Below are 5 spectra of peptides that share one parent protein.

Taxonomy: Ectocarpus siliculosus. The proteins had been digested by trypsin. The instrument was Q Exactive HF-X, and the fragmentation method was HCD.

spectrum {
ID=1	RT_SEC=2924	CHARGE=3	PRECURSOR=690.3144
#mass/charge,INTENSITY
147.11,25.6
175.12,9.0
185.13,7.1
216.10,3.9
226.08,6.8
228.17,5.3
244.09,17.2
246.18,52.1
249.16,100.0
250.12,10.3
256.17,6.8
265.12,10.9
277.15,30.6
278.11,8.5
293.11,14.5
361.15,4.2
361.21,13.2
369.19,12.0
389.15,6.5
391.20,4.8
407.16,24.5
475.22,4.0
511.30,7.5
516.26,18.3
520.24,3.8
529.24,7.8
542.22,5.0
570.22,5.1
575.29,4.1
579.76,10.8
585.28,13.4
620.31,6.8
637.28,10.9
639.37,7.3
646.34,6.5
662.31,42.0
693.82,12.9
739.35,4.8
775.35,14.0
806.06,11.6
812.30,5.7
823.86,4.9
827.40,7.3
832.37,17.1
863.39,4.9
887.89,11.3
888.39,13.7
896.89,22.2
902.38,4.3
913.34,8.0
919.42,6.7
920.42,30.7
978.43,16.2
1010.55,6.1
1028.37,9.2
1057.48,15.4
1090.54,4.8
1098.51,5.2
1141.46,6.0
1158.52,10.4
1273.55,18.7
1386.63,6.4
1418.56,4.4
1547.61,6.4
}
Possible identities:
1. IYENYIDTHGNEC[+57.0215]VDVK (99%)
Peak annotations: 147.11 y1+; 216.10 internal EN-CO; 226.08 internal EN-H2O; 228.17 y2-H2O+; 244.09 internal EN; 246.18 y2+; 249.16 a2+; 250.12 internal NY-CO; 265.12 internal YE-CO; 277.15 b2+; 278.11 internal NY; 293.11 internal YE; 361.21 y3+; 389.15 internal YEN-H2O; 391.20 internal NYI; 407.16 internal YEN; 520.24 b4+; 529.24 y9++; 570.22 internal YENY; 579.76 y10++; 620.31 y5+; 637.28 y11++; 693.82 y12++; 775.35 y13++; 823.86 y14-NH3++; 832.37 y14++; 863.39 y7+; 887.89 y15-H2O++; 888.39 y15-NH3++; 896.89 y15++; 920.42 y8+; 978.43 y16++; 1057.48 y9+; 1158.52 y10+; 1273.55 y11+; 1386.63 y12+

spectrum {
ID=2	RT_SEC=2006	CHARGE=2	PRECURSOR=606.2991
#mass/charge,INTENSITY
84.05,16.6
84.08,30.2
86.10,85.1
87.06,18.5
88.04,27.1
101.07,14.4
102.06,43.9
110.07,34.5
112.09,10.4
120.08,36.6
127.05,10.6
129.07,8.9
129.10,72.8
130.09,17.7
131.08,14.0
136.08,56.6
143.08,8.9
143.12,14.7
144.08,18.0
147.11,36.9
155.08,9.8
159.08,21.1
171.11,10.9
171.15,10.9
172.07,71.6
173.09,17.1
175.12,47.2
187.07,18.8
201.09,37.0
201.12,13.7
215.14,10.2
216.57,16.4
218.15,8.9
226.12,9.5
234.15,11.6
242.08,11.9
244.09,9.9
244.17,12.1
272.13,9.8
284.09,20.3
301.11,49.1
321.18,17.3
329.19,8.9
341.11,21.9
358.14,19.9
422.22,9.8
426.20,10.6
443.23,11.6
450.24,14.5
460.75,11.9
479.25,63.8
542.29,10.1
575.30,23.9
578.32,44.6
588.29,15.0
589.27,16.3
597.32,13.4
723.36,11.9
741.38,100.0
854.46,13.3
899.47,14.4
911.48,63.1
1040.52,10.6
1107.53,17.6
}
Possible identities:
1. NGEGIYVGTSSK (99%)
Peak annotations: 84.05 Imm-E-H2O; 84.08 Imm-K-NH3; 86.10 Imm-L/I; 87.06 a1+; 102.06 Imm-E; 129.10 y1-H2O+; 130.09 y1-NH3+; 131.08 internal GT-CO; 136.08 Imm-Y; 143.12 internal GI-CO; 144.08 a2+; 147.11 y1+; 159.08 internal GT; 171.11 internal GI; 172.07 b2+; 187.07 internal GE; 234.15 y2+; 244.09 internal GEG; 284.09 b3-NH3+; 301.11 b3+; 321.18 y3+; 341.11 b4-NH3+; 358.14 b4+; 422.22 y4+; 479.25 y5+; 578.32 y6+; 741.38 y7+; 854.46 y8+; 911.48 y9+; 1040.52 y10+

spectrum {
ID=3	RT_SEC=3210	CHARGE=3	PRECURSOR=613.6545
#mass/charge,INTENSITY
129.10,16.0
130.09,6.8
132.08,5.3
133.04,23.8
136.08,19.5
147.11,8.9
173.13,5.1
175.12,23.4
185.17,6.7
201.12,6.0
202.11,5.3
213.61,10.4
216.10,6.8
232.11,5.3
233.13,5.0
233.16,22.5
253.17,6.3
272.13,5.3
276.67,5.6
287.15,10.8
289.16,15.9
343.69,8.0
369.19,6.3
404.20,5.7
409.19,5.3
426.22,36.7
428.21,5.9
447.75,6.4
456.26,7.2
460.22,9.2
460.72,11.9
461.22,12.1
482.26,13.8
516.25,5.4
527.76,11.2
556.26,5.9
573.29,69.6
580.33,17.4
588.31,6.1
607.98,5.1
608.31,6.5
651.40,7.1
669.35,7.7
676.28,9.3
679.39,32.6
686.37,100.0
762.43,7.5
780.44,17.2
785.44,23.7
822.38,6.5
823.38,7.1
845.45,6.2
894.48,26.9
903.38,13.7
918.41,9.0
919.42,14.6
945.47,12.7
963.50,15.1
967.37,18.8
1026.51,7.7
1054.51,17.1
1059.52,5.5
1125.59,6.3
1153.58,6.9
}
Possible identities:
1. IRYFVTNC[+57.0215]VLFHNR (99%)
Peak annotations: 133.04 Imm-C(cam); 136.08 Imm-Y; 173.13 internal VT-CO; 175.12 y1+; 201.12 internal VT; 213.61 y3++; 216.10 internal TN; 253.17 b2-NH3+; 272.13 y2-NH3+; 287.15 y4++; 289.16 y2+; 343.69 y5++; 409.19 y3-NH3+; 426.22 y3+; 447.75 b7++; 527.76 b8++; 556.26 y4-NH3+; 573.29 y4+; 580.33 b4+; 607.98 precursor-NH3+++; 608.31 precursor-NH3+++ iso1; 651.40 a5+; 669.35 y5-NH3+; 679.39 b5+; 686.37 y5+; 762.43 b6-H2O+; 780.44 b6+; 785.44 y6+; 894.48 b7+; 945.47 y7+; 1026.51 a8+; 1054.51 b8+; 1059.52 y8+; 1125.59 a9+; 1153.58 b9+

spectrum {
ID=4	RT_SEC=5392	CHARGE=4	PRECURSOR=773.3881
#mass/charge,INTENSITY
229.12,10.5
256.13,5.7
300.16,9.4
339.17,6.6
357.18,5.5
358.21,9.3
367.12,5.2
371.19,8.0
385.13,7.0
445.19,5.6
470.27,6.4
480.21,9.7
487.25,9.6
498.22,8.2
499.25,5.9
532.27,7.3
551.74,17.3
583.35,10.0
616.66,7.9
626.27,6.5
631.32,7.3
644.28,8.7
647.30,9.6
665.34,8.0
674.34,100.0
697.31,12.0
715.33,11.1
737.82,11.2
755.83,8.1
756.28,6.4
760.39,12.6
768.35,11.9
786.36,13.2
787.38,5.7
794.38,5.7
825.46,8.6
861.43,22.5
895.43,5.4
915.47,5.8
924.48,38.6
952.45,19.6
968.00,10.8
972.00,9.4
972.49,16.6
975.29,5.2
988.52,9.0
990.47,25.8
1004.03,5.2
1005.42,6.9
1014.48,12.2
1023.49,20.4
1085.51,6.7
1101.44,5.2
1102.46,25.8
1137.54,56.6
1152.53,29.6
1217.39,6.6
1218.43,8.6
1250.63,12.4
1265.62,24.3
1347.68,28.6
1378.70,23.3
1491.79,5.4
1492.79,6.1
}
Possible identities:
1. EGESIQAALDAASPGTTILIEAGTYHEAFK (99%)
Peak annotations: 256.13 internal ASP; 300.16 internal ALD; 371.19 internal AALD; 385.13 b4-H2O+; 498.22 b5-H2O+; 583.35 internal PGTTIL; 616.66 y17+++; 631.32 y5+; 697.31 b7-H2O+; 715.33 b7+; 768.35 b8-H2O+; 786.36 b8+; 794.38 y6+; 895.43 y7+; 915.47 y17-H2O++; 924.48 y17++; 952.45 y8+; 968.00 y18++; 1014.48 b10+; 1023.49 y9+; 1085.51 b11+; 1152.53 y10+; 1265.62 y11+; 1378.70 y12+; 1491.79 y13+; 1492.79 y13+ iso1
Another precursor seems to contribute: VVPLFETLDDLER [z=2] - 532.27 y4+; 647.30 y5+; 760.39 y6+; 861.43 y7+; 990.47 y8+; 1137.54 y9+; 1250.63 y10+; 1347.68 y11+

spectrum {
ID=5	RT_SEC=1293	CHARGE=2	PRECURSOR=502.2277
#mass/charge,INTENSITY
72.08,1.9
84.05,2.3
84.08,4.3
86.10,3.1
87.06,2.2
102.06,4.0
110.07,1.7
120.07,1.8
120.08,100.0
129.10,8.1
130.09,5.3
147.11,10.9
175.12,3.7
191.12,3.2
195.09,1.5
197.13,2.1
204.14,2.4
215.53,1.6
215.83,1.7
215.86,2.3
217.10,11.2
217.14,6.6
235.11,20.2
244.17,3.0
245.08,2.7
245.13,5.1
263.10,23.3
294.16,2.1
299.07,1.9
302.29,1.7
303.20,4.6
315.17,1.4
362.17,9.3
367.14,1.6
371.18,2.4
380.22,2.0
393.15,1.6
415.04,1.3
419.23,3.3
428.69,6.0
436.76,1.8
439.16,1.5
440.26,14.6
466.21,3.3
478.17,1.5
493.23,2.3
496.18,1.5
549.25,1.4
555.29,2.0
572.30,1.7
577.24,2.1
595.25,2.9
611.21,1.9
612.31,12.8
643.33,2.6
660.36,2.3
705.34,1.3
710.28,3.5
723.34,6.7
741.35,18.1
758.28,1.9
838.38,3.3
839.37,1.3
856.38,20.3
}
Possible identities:
1. FDEGDHGVK (99%)
Peak annotations: 72.08 Imm-V; 84.05 Imm-E-H2O; 84.08 Imm-K-NH3; 102.06 Imm-E; 110.07 Imm-H; 120.08 Imm-F; 129.10 y1-H2O+; 130.09 y1-NH3+; 147.11 y1+; 195.09 internal HG; 235.11 a2+; 245.08 internal DE; 263.10 b2+; 294.16 internal HGV; 303.20 y3+; 362.17 y7-H2O++; 367.14 internal GDHG; 371.18 y7++; 428.69 y8++; 439.16 internal EGDH; 440.26 y4+; 493.23 precursor-H2O++; 555.29 y5+; 612.31 y6+; 723.34 y7-H2O+; 741.35 y7+; 758.28 b7+; 856.38 y8+

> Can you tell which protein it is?
NosD copper-binding protein (Esi_0395_0016, D7G073).

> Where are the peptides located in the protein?
EGESIQAALDAASPGTTILIEAGTYHEAFK (96-125), IRYFVTNCVLFHNR (196-209), FDEGDHGVK (220-228), NGEGIYVGTSSK (229-240), IYENYIDTHGNECVDVK (258-274).

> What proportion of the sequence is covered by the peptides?
18% (82 of 460 residues).